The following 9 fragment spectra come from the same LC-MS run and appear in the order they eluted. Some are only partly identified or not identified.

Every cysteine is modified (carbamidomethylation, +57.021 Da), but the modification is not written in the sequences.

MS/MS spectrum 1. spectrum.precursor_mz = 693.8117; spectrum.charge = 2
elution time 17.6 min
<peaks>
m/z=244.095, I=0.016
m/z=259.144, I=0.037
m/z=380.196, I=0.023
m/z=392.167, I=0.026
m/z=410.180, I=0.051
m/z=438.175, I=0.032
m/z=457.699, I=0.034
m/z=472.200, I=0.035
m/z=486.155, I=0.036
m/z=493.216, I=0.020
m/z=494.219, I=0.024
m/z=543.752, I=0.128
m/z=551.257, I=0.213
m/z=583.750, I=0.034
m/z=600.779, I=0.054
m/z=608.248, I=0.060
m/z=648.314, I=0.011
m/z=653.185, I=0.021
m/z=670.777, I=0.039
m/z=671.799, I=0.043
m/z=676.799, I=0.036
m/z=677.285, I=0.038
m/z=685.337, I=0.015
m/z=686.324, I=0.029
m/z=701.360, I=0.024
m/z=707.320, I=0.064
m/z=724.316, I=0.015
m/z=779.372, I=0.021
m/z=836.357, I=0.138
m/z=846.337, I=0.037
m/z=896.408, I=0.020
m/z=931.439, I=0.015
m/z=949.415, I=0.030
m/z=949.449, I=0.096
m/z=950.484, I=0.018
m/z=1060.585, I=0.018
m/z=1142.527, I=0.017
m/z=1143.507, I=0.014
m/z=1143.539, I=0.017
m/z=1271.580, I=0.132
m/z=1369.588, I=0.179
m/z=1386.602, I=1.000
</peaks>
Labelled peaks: 493.216 [y4] | 608.248 [y5] | 707.320 [y6] | 836.357 [y7] | 949.449 [y8] | 543.752 [y9(2+)] | 600.779 [y10(2+)] | 1271.580 [y11] | 438.175 [b4] | 551.257 [b5] | 779.372 [b7] | 931.439 [y8-H2O] | 410.180 [a4] | 380.196 [int HIE]
Putative IDs:
- N[+0.9840]ANHIEVDCSAR [confident]
Mass error: +6.8 ppm
Stretches of unproven order: C9-R12

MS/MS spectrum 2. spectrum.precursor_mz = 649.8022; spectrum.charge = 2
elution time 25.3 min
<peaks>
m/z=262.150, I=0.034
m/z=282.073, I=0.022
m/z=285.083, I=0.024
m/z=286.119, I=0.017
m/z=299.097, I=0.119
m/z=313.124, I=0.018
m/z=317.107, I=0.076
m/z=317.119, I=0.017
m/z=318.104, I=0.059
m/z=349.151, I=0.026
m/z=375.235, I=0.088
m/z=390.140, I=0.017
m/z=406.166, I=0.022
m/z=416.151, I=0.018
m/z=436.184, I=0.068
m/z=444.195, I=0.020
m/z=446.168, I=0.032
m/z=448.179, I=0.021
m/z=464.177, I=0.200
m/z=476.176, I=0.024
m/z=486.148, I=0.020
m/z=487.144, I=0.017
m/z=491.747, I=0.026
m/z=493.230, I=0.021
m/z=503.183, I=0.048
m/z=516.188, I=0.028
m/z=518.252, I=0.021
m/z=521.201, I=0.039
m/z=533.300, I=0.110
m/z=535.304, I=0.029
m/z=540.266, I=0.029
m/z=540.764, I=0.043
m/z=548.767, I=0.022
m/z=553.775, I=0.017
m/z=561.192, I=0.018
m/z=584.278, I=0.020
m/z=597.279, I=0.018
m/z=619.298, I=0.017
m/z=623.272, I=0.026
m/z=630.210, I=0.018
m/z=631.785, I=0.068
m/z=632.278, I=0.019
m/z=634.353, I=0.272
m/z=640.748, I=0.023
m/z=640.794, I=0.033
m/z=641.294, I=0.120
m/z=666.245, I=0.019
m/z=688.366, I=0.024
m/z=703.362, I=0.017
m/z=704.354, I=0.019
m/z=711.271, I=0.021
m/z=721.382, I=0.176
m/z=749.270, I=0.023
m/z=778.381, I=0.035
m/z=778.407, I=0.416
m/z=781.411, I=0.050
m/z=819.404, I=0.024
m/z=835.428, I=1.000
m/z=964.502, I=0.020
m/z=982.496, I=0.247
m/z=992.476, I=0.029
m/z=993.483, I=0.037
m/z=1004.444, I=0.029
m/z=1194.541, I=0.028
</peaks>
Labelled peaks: 262.150 [y2] | 375.235 [y3] | 533.300 [y5] | 634.353 [y6] | 721.382 [y7] | 778.407 [y8] | 835.428 [y9] | 982.496 [y10] | 491.747 [y10(2+)] | 548.767 [y11(2+)] | 317.107 [b3] | 464.177 [b4] | 521.201 [b5] | 703.362 [y7-H2O] | 704.354 [y7-NH3] | 964.502 [y10-H2O] | 540.266 [y11-NH3(2+)] | 299.097 [b3-H2O] | 446.168 [b4-H2O] | 503.183 [b5-H2O] | 561.192 [b6-NH3] | 749.270 [b8-NH3] | 436.184 [a4] | 640.794 [precursor-H2O(2+)] | 641.294 [precursor-NH3(2+)] | 349.151 [int SNF]
Putative IDs:
- N[+0.9840]SNFGGSTSAISR [leaning]
- NSN[+0.9840]FGGSTSAISR [doubtful]
The peaks do not settle the modification site.
Protein's organism: Flavobacterium johnsoniae

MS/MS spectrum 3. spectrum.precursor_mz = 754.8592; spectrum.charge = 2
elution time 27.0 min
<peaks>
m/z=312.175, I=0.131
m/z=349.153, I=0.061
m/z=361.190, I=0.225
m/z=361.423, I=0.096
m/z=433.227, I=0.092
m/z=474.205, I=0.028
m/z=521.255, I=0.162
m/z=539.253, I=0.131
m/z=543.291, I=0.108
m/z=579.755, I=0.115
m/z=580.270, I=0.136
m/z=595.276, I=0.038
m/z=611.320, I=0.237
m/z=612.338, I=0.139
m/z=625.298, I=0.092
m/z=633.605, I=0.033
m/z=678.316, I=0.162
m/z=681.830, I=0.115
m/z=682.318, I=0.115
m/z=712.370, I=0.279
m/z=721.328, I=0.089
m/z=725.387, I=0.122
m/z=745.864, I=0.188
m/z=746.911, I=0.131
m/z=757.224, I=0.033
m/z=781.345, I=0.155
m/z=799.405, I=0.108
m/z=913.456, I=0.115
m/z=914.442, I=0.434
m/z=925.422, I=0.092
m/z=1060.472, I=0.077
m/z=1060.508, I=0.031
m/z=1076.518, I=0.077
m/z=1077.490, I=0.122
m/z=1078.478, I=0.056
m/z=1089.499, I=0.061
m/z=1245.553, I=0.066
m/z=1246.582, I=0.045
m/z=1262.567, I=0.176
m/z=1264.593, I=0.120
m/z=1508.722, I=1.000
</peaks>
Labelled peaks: 312.175 [y2] | 611.320 [y5] | 712.370 [y6] | 799.405 [y7] | 914.442 [y8] | 1077.490 [y9] | 539.253 [y9(2+)] | 1262.567 [y11] | 361.190 [b3] | 595.276 [b5] | 1060.472 [y9-NH3] | 1245.553 [y11-NH3] | 745.864 [precursor-H2O(2+)]
Putative IDs:
- FVNAYN[+0.9840]STAVEHR [confident]
Mass error: -1.1 ppm
Protein's organism: Flavobacterium johnsoniae
Stretches of unproven order: F1-V2, A9-E11, H12-R13

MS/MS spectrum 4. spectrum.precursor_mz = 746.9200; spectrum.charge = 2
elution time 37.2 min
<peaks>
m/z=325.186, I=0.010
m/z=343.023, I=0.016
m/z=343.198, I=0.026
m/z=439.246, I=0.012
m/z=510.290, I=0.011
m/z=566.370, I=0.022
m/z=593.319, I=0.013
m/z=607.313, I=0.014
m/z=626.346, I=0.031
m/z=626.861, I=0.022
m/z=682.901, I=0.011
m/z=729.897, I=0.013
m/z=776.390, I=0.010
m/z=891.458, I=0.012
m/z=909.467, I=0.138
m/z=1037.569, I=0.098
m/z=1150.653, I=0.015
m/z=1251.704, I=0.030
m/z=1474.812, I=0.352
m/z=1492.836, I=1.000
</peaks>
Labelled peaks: 510.290 [y4] | 909.467 [y8] | 1037.569 [y9] | 1150.653 [y10] | 1251.704 [y11] | 626.346 [y11(2+)] | 682.901 [y12(2+)] | 343.198 [b3] | 891.458 [y8-H2O] | 325.186 [b3-H2O] | 439.246 [b4-NH3] | 566.370 [b5-H2O] | 1492.836 [precursor]
Putative IDs:
- QLTLKPNTSYTVK [confident]
Mass error: -2.8 ppm
Stretches of unproven order: P6-S9, Y10-K13

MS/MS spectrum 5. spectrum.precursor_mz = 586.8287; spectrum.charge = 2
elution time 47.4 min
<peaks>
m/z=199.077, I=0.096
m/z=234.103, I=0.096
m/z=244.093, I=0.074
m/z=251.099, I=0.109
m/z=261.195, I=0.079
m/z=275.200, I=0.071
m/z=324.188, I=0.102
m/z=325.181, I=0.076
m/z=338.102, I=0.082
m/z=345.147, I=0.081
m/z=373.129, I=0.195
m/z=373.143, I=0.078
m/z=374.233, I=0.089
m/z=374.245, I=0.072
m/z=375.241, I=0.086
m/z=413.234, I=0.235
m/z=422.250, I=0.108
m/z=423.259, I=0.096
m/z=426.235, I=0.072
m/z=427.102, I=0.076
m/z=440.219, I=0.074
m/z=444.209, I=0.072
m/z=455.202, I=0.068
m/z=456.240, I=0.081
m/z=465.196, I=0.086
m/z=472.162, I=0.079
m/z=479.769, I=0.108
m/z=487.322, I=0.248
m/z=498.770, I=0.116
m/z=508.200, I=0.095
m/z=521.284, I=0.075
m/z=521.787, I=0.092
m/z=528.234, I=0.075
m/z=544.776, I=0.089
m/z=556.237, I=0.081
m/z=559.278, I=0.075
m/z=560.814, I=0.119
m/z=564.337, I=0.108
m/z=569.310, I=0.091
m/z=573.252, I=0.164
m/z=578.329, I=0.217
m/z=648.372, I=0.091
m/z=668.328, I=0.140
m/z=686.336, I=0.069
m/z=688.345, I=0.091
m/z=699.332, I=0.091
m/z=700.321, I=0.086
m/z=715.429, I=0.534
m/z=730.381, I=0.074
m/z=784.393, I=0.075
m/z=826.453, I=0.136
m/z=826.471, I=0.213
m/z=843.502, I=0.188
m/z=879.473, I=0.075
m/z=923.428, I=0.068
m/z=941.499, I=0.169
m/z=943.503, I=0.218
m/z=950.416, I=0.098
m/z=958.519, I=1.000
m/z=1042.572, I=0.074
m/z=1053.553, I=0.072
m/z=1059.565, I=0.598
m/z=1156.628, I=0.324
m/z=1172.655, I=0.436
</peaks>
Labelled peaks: 374.245 [y3] | 487.322 [y4] | 715.429 [y6] | 843.502 [y7] | 422.250 [y7(2+)] | 958.519 [y8] | 479.769 [y8(2+)] | 1059.565 [y9] | 686.336 [b6] | 826.471 [y7-NH3] | 941.499 [y8-NH3] | 521.284 [y9-H2O(2+)] | 440.219 [b4-H2O] | 668.328 [b6-H2O] | 1172.655 [precursor] | 521.787 [y9-H2O(2+) iso1]
Putative IDs:
- LTDQEVINLK [confident]
Mass error: -1.7 ppm
Stretches of unproven order: E5-V6, N8-K10

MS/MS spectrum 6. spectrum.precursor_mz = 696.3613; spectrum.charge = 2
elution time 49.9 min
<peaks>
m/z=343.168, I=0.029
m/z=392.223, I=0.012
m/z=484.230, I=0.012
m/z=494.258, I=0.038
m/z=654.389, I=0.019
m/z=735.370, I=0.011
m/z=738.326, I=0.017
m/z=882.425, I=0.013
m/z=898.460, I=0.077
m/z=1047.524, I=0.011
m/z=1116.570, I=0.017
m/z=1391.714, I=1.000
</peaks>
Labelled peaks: 494.258 [y4] | 738.326 [y6] | 343.168 [b3] | 654.389 [b6] | 392.223 [b7(2+)] | 898.460 [b8] | 1116.570 [b10] | 1391.714 [precursor]
Putative IDs:
- RADVLVEDFAEK [fairly confident]
Mass error: -0.9 ppm
Protein's organism: Flavobacterium johnsoniae
Stretches of unproven order: R1-D3, V4-V6, F9-A10, E11-K12

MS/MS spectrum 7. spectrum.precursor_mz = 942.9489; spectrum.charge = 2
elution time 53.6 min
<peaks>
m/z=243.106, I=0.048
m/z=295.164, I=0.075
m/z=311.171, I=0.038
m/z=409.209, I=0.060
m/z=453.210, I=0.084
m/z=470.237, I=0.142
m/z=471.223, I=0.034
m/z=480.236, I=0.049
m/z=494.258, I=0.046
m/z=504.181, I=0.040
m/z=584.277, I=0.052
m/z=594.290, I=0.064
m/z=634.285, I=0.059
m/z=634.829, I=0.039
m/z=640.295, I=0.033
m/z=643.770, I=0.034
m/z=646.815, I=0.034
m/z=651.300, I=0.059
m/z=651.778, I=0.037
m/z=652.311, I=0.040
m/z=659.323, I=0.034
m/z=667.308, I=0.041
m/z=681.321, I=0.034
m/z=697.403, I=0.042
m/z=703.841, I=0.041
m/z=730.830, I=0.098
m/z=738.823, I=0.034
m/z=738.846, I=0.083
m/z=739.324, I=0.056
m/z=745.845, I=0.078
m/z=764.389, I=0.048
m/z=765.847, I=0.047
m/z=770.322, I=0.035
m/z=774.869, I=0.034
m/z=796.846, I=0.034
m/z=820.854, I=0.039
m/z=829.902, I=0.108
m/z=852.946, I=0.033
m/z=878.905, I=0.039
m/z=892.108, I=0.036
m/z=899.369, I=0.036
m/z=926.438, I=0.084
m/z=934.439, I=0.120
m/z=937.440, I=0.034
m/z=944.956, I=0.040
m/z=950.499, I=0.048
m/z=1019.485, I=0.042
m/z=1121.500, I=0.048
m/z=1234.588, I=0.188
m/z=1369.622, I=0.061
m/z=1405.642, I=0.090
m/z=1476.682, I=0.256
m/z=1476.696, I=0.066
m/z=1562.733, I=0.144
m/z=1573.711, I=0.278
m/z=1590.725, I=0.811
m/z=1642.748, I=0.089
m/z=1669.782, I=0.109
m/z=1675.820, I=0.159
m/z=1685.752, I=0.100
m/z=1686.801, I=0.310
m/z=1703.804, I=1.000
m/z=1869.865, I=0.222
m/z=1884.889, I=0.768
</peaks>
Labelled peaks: 295.164 [y2] | 409.209 [y3] | 480.236 [y4] | 594.290 [y5] | 651.300 [y6] | 764.389 [y7] | 1121.500 [b10] | 1234.588 [b11] | 1405.642 [b13] | 1476.682 [b14] | 738.846 [b14(2+)] | 1590.725 [b15] | 1703.804 [b16] | 634.285 [y6-NH3] | 667.308 [b6-H2O] | 1573.711 [b15-NH3] | 1686.801 [b16-NH3] | 1562.733 [a15] | 1675.820 [a16] | 934.439 [precursor-NH3(2+)] | 1884.889 [precursor] | 243.106 [int GNA]
Putative IDs:
- LTGSYYHNANLGNANIY [fairly confident]
Mass error: +1.6 ppm
Protein's organism: Flavobacterium johnsoniae
Stretches of unproven order: L1-N10

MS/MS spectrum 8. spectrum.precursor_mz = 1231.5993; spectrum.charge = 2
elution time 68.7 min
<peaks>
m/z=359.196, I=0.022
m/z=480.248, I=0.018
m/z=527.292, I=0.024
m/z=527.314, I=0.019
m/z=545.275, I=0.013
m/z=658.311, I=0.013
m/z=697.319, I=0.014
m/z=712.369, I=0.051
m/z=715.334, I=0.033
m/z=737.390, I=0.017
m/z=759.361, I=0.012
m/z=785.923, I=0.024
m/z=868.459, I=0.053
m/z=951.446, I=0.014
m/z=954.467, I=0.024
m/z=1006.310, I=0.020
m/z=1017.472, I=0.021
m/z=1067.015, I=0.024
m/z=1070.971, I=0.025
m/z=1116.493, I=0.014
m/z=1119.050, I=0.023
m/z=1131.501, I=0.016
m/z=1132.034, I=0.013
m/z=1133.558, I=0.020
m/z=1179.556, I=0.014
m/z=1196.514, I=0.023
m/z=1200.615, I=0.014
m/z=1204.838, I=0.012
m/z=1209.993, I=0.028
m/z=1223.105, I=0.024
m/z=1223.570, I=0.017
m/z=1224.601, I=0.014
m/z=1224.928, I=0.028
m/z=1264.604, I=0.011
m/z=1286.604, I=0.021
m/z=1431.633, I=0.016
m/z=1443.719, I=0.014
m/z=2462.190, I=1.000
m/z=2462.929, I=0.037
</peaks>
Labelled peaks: 527.292 [y5] | 712.369 [y7] | 868.459 [y9] | 1200.615 [y13] | 1017.472 [y21(2+)] | 1067.015 [y22(2+)] | 658.311 [b6] | 715.334 [b7] | 1133.558 [b11] | 951.446 [y20-H2O(2+)] | 697.319 [b7-H2O] | 1223.105 [precursor-NH3(2+)] | 2462.190 [precursor]
Putative IDs:
- VTEVNN[+0.9840]GTGFIEGGAFGVGQPAPSR [leaning]
- VTEVN[+0.9840]NGTGFIEGGAFGVGQPAPSR [doubtful]
The peaks do not settle the modification site.

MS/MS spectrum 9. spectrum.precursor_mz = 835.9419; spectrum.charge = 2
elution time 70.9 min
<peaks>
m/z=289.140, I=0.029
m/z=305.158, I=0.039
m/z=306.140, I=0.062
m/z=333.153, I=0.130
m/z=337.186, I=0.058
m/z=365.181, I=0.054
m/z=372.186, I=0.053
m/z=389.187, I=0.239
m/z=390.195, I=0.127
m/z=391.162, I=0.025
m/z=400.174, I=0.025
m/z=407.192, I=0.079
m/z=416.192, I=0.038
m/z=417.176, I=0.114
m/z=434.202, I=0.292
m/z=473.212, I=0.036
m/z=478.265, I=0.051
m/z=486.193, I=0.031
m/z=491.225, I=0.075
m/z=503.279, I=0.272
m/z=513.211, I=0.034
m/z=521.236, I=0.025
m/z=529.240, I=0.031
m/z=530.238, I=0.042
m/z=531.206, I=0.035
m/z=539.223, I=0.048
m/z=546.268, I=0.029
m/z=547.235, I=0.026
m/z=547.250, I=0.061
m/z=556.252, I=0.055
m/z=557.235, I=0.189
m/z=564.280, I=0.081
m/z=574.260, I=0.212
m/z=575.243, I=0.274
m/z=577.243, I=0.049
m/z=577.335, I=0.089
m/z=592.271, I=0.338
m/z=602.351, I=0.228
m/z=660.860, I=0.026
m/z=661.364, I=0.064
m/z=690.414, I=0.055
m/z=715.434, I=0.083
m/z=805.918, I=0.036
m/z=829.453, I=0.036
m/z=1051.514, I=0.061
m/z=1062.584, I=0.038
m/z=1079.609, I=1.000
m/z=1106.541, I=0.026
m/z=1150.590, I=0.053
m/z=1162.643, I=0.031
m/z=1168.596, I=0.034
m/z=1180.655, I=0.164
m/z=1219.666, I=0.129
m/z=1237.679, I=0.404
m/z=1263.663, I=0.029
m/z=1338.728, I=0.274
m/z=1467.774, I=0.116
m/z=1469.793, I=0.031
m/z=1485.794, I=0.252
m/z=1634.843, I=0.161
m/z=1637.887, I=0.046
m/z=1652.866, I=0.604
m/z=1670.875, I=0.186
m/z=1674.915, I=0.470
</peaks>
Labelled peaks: 390.195 [y3] | 503.279 [y4] | 602.351 [y5] | 715.434 [y6] | 1079.609 [y10] | 1180.655 [y11] | 1237.679 [y12] | 1338.728 [y13] | 1485.794 [y14] | 333.153 [b3] | 434.202 [b4] | 491.225 [b5] | 592.271 [b6] | 1168.596 [b12] | 372.186 [y3-H2O] | 1062.584 [y10-NH3] | 1162.643 [y11-H2O] | 1219.666 [y12-H2O] | 660.860 [y13-H2O(2+)] | 1467.774 [y14-H2O] | 416.192 [b4-H2O] | 417.176 [b4-NH3] | 473.212 [b5-H2O] | 574.260 [b6-H2O] | 575.243 [b6-NH3] | 1051.514 [b11-H2O] | 1150.590 [b12-H2O] | 1263.663 [b13-H2O] | 305.158 [a3] | 564.280 [a6] | 1670.875 [precursor] | 365.181 [int PD[-18.0106]GL] | 407.192 [int FTGT] | 478.265 [int PD[-18.0106]GLI] | 577.335 [int PD[-18.0106]GLIV]
Putative IDs:
- ANFTGTPD[-18.0106]GLIVIENK [fairly confident]
Mass error: +1.0 ppm
Protein's organism: Flavobacterium johnsoniae
Stretches of unproven order: A1-N2, P7-L10, E14-K16

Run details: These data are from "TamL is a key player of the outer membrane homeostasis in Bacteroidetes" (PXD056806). Material from Flavobacterium johnsoniae was analysed. Proteins were cut into peptides with trypsin. Which instrument? timsTOF Pro.